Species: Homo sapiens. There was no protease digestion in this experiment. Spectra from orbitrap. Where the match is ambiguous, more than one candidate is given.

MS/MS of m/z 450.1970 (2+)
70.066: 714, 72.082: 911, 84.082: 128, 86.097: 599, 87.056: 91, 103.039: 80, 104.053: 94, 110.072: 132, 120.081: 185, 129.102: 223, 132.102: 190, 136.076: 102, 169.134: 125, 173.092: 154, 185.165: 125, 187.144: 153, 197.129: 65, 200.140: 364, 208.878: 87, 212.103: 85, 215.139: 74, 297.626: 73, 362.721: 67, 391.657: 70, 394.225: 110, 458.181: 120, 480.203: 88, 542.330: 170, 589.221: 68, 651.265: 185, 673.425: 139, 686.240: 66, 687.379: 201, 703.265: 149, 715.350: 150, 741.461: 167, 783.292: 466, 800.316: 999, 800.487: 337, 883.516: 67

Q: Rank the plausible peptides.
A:
1. VPNMHNGM | 0.99

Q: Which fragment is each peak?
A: y7 at 800.316; Imm-V at 72.082; Imm-P at 70.066; y7-NH3 at 783.292; int(PNMHNG) at 651.265; y6 at 703.265; Imm-H at 110.072; a2 at 169.134; y4 at 458.181; Imm-M at 104.053; Imm-N at 87.056; int(PNMH) at 480.203; int(PN) at 212.103; y5 at 589.221; y6-NH3 at 686.240; b2 at 197.129

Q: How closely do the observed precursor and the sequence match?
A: Expected m/z 450.1967; deviation +0.6 ppm.